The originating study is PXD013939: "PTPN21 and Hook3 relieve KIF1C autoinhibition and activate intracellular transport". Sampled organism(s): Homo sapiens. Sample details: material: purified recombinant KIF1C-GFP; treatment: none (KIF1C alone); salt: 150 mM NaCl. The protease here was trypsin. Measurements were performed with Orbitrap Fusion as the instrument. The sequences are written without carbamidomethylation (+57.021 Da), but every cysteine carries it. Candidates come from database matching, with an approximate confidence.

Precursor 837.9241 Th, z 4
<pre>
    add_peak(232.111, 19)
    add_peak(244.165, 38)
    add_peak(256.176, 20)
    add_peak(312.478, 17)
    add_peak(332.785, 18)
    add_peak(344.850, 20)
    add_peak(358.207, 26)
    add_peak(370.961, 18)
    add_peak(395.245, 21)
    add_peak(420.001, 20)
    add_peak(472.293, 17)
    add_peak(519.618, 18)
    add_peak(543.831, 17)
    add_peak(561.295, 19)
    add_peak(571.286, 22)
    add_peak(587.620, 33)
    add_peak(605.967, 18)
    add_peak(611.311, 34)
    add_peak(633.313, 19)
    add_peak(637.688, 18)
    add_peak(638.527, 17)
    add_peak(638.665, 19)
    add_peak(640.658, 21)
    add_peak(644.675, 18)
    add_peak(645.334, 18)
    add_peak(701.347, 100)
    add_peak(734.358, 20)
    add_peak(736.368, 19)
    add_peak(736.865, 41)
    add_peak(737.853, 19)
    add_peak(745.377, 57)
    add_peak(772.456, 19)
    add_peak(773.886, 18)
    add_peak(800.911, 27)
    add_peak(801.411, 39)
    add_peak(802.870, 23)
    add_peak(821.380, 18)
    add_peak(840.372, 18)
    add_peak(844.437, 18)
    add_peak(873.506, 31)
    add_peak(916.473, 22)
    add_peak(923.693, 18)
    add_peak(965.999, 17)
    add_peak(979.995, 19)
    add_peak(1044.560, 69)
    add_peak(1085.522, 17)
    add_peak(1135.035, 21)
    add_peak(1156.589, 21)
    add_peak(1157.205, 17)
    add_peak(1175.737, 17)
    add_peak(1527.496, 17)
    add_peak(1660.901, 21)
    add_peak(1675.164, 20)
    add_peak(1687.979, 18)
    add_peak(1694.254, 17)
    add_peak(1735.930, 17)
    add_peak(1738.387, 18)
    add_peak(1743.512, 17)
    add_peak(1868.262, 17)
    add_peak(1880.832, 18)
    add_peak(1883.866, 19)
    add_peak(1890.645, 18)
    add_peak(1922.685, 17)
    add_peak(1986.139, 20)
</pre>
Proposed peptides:
- VRPFNARETSQDAKCVVSMQGNTTSIINPK (prob. 0.90)
Error: -1.2 ppm; Explained intensity: 38%; Bond coverage: 12 of 29; Protein match: Kinesin-like protein KIF1C (KIF1C, O43896); Stretches of unproven order: V1-R2, P3-D12, S18-Q20, G21-N22, T24-I27, P29-K30
Fragment annotation: {"244.165": "y2", "358.207": "y3", "772.456": "y7", "873.506": "y8", "1044.560": "y10", "745.377": "y14++", "256.176": "b2", "701.347": "b12++", "736.865": "b13++", "800.911": "b14++", "587.620": "b15+++", "979.995": "b17++", "965.999": "y18-NH3++", "571.286": "b10-NH3++", "801.411": "b14++ isotope"}